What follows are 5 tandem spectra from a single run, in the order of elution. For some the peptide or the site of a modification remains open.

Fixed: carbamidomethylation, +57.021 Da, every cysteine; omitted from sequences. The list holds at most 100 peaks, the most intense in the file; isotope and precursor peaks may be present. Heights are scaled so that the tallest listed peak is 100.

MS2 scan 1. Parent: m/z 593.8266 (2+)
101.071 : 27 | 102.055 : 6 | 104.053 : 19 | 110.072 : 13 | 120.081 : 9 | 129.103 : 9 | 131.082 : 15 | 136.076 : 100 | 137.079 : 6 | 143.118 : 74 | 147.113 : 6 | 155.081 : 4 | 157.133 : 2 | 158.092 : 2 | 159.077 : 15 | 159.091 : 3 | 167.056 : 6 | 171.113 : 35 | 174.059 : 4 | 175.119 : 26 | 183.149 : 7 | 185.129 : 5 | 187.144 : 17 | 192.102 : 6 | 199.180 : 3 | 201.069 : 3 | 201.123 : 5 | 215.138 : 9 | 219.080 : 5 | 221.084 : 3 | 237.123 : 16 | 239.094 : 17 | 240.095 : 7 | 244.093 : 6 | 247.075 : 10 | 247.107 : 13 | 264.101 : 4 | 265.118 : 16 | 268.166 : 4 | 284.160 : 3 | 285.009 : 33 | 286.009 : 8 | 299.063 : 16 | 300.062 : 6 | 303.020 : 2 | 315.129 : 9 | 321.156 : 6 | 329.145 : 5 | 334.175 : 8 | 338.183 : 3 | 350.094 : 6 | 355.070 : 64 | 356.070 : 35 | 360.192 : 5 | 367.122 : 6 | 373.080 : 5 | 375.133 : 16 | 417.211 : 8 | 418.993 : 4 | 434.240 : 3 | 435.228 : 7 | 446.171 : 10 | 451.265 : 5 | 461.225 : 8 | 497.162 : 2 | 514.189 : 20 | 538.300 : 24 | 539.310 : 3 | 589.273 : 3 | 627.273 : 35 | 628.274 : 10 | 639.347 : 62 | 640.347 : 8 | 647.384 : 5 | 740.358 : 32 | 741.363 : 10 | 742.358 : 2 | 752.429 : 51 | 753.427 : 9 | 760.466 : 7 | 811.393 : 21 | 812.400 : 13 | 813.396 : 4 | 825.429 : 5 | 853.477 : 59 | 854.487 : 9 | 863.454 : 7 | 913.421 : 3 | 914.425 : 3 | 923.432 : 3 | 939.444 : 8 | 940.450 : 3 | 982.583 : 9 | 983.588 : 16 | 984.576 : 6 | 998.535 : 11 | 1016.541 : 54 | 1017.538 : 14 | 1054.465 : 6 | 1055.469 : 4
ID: AVYTLTSLYR
Confidence: secure, 99%
Runners-up: none
Mass error: -0.6 ppm
Matched intensity: 49%
Backbone bonds with an ion: 8 of 9
Protein: Diablo IAP-binding mitochondrial protein (DIABLO, Q9NR28)
Identified fragments: Imm-Y 136.076; Imm-Y isotope 137.079; a2 143.118; y1-NH3 158.092; b2 171.113; y1 175.119; TL-CO internal 187.144; SL internal 201.123; TL internal 215.138; YT-CO internal 237.123; YT-H2O internal 247.107; YT internal 265.118; y2-NH3 321.156; b3 334.175; y2 338.183; b4-H2O 417.211; y3-NH3 434.240; b4 435.228; y3 451.265; y4 538.300; y5 639.347; y5 isotope 640.347; y6 752.429; y6 isotope 753.427; y7 853.477; y7 isotope 854.487; y8-H2O 998.535; y8 1016.541; y8 isotope 1017.538

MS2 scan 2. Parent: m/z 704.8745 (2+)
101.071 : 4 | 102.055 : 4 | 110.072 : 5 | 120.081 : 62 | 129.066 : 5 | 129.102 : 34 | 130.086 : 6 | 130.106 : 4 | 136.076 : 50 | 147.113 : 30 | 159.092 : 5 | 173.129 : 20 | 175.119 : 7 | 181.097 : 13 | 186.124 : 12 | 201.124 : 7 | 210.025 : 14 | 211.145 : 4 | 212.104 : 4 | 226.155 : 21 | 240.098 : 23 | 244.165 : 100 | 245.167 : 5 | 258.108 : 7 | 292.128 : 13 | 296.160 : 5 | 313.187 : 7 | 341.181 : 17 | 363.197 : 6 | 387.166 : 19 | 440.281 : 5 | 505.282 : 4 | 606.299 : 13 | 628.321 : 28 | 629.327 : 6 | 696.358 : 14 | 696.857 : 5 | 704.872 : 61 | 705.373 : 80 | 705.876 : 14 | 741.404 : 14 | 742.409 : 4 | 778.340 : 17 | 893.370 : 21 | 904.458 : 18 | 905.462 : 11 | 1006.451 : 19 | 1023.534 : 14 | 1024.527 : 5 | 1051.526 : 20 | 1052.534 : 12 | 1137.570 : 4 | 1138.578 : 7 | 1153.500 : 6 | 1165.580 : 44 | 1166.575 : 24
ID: RLWGDIYFNPK
Confidence: secure, 99%
Runners-up: none
Mass error: +3.2 ppm
Matched intensity: 69%
Backbone bonds with an ion: 6 of 10
Protein: 116 kDa U5 small nuclear ribonucleoprotein component (EFTUD2, Q15029)
Identified fragments: Imm-F 120.081; y1-H2O 129.102; y1-NH3 130.086; y1-H2O isotope 130.106; Imm-Y 136.076; y1 147.113; Imm-W 159.092; NP internal 212.104; y2-H2O 226.155; y2 244.165; y2 isotope 245.167; y3-NH3 341.181; y4 505.282; b5 628.321; b5 isotope 629.327; precursor-NH3++ 696.358; precursor-NH3++ isotope 696.857; precursor++ 704.872; precursor++ isotope 705.373; precursor++ 2nd isotope 705.876; b6 741.404; b6 isotope 742.409; a8 1023.534; b8 1051.526; b8 isotope 1052.534; b9 1165.580; b9 isotope 1166.575

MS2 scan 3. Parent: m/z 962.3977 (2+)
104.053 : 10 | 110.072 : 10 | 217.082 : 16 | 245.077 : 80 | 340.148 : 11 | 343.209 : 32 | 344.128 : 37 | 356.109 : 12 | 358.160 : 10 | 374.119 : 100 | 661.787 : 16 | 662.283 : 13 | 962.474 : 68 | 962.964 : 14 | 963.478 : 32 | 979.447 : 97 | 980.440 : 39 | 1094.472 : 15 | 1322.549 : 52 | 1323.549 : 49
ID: DEELDPMDPSSYSDAPR
Confidence: probable, 90%
Runners-up: none
Mass error: -1.6 ppm
Matched intensity: 63%
Backbone bonds with an ion: 6 of 16
Protein: Polyglutamine-binding protein 1 (PQBP1, O60828)
Identified fragments: Imm-M 104.053; a2 217.082; b2 245.077; ELD-H2O internal 340.148; y3 343.209; DPM internal 344.128; b3-H2O 356.109; ELD internal 358.160; b3 374.119; y12++ 661.787; y12++ isotope 662.283; y9 979.447; y10 1094.472

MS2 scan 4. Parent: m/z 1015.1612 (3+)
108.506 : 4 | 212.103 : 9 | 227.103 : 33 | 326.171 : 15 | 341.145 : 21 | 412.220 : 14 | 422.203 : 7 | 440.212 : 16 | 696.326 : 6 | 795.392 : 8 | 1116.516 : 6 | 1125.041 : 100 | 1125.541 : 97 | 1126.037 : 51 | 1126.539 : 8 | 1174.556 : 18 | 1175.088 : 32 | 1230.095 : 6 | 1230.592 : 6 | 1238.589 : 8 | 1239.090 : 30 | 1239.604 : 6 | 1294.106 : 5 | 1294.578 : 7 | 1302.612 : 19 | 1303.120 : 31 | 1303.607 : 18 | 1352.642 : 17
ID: GGPEVQQVPAGERPLWFICSGMGTQWR
Confidence: uncertain, 60%
Runners-up: none
Identified fragments: b3 212.103; PE internal 227.103; b4 341.145; b5-H2O 422.203; b5 440.212; b7 696.326; b8 795.392; y19-NH3++ 1116.516; y19++ 1125.041; y19++ isotope 1125.541; y19++ 2nd isotope 1126.037; y19++ 3rd isotope 1126.539; y20++ 1174.556; y21-NH3++ 1230.095; y21-NH3++ isotope 1230.592; y21++ 1238.589; y22-NH3++ 1294.106; y22++ 1302.612; y22++ isotope 1303.120

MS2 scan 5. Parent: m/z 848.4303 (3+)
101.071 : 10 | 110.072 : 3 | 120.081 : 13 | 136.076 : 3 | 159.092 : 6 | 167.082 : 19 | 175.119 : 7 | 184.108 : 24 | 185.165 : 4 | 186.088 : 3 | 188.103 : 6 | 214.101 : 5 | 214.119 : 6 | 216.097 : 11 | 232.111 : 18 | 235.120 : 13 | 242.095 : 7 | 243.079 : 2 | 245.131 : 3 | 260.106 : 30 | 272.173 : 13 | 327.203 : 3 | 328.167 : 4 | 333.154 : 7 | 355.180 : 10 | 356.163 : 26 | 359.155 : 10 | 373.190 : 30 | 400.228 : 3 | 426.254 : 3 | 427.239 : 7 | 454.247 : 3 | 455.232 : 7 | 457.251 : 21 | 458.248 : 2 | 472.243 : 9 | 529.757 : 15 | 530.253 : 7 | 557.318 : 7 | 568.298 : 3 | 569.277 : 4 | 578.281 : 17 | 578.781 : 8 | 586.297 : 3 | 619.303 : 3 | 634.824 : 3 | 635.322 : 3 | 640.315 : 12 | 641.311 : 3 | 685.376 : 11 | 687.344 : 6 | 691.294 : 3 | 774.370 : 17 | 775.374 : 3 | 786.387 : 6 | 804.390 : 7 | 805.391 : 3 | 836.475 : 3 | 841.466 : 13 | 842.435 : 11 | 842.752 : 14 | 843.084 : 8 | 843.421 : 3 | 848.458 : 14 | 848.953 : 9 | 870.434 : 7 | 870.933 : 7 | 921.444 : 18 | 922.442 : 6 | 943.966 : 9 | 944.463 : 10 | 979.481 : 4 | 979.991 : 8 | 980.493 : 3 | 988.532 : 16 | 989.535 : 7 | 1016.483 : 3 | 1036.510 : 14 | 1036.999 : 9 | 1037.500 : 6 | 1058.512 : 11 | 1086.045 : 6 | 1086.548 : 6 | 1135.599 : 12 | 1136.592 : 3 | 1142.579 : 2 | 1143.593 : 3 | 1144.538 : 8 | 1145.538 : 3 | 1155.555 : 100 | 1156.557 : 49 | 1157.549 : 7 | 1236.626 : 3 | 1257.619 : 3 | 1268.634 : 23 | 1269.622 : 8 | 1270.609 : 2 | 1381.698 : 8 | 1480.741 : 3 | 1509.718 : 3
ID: QMLVNAFTEQILPHFSTEGPQR
Confidence: secure, 99%
Runners-up: none
Mass error: +2.1 ppm
Matched intensity: 74%
Backbone bonds with an ion: 17 of 21
Protein: Quinone oxidoreductase PIG3 (TP53I3, Q53FA7)
Identified fragments: a1 101.071; Imm-H 110.072; Imm-F 120.081; y1 175.119; NA internal 186.088; VN internal 214.119; a2 232.111; PH internal 235.120; b2-H2O 242.095; b2-NH3 243.079; ML internal 245.131; b2 260.106; LVN internal 327.203; NAF internal 333.154; b3-H2O 355.180; b3-NH3 356.163; TEQ internal 359.155; b3 373.190; y3 400.228; b4-H2O 454.247; b4-NH3 455.232; y4 457.251; TEQI internal 472.243; y9++ 529.757; y9++ isotope 530.253; b5-H2O 568.298; b5-NH3 569.277; y10++ 578.281; y10++ isotope 578.781; b5 586.297; y11++ 634.824; y11++ isotope 635.322; b6-NH3 640.315; y6 687.344; y7 774.370; y7 isotope 775.374; b7-H2O 786.387; b7 804.390; b7 isotope 805.391; precursor-H2O+++ 842.435; precursor-NH3+++ 842.752; precursor-NH3+++ isotope 843.084; precursor-NH3+++ 2nd isotope 843.421; y15++ 870.434; y15++ isotope 870.933; y8 921.444; y8 isotope 922.442; y16++ 943.966; y16++ isotope 944.463; b17++ 979.481; b17++ isotope 979.991; b17++ 2nd isotope 980.493; b9-H2O 1016.483; y18++ 1036.510; y9 1058.512; y19++ 1086.045; y19++ isotope 1086.548; y20++ 1142.579; b10-H2O 1144.538; b10-H2O isotope 1145.538; y10 1155.555; y10 isotope 1156.557; b11-H2O 1257.619; y11 1268.634; y12 1381.698

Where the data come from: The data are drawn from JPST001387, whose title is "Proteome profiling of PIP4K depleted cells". Sample organism: Homo sapiens. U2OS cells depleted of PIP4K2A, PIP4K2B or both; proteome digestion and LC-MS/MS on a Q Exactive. Experimental condition: strain: U2OS; material: cells. The peptides come from proteins digested with trypsin. Tandem mass spectra were obtained on Q Exactive.